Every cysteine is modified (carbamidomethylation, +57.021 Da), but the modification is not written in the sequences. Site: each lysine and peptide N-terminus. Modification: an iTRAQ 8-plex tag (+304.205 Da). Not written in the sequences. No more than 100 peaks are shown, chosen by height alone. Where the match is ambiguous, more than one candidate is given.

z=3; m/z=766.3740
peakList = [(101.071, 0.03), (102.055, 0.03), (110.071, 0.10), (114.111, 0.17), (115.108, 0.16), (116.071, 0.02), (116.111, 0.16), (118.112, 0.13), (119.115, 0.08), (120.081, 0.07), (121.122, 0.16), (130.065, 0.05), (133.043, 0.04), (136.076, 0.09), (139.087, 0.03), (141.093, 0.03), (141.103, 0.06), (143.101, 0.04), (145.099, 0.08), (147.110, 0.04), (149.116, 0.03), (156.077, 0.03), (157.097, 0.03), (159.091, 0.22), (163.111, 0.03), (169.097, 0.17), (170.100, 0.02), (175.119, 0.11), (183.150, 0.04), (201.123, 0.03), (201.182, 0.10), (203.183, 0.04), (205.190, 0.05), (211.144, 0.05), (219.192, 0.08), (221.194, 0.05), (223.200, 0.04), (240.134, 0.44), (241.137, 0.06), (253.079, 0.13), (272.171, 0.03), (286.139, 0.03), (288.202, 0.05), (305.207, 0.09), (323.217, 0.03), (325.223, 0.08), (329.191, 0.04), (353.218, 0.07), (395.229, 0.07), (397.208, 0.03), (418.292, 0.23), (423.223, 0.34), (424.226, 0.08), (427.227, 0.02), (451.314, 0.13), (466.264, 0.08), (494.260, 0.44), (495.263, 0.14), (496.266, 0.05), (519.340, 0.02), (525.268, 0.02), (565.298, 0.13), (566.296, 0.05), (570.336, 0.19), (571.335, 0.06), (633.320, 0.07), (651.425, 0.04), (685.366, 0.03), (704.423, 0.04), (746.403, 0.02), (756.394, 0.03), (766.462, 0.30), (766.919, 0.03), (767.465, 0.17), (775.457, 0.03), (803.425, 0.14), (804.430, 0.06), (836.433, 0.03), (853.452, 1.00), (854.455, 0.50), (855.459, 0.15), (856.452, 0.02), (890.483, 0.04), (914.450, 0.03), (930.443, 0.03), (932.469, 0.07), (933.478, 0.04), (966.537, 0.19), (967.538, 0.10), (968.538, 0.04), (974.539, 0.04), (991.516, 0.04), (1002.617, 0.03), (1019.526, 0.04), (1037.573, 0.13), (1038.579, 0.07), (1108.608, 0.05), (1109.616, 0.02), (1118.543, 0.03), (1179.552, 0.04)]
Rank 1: ITGQADECWEGLSEEIR - 99%
Modified residues: only the fixed ones
Elemental formula: C90[13C]7H153N26[15N]O35S
Mass error: +2.3 ppm
Explained intensity: 24%
Cleavages seen: 13 of 16
From protein: 3-hydroxybutyrate dehydrogenase (C7M84_009554, A0A423T701)
Location: 257-273
Taxon: Penaeus vannamei
Observed mass: 2296.100 Da
Order not shown by the fragments: G3-Q4, S13-E15
Fragment assignments: b1 418.292, Imm-W 159.091, reporter 114.111, reporter 115.108, reporter 121.122, reporter 116.111, y7 803.425, reporter 118.112, y1 175.119, reporter 119.115, y8 932.469, y5 633.320, y7+i 804.430, y2 288.202, b6 890.483, Imm-C(cam) 133.043, y8+i 933.478, b7 1019.526, b8 1179.552, b4 704.423, b5 775.457, Imm-Q 101.071, y9 1118.543, Imm-E 102.055, y8-18 914.450, y6 746.403, b2 519.340

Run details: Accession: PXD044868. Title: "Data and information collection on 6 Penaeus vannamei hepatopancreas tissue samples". The biological source of the sample is Penaeus vannamei. Recorded for this sample: material: hepatopancreas; treatment: white spot syndrome virus infection; time: 12 h post infection. Digestion: trypsin. Acquired on Q Exactive HF.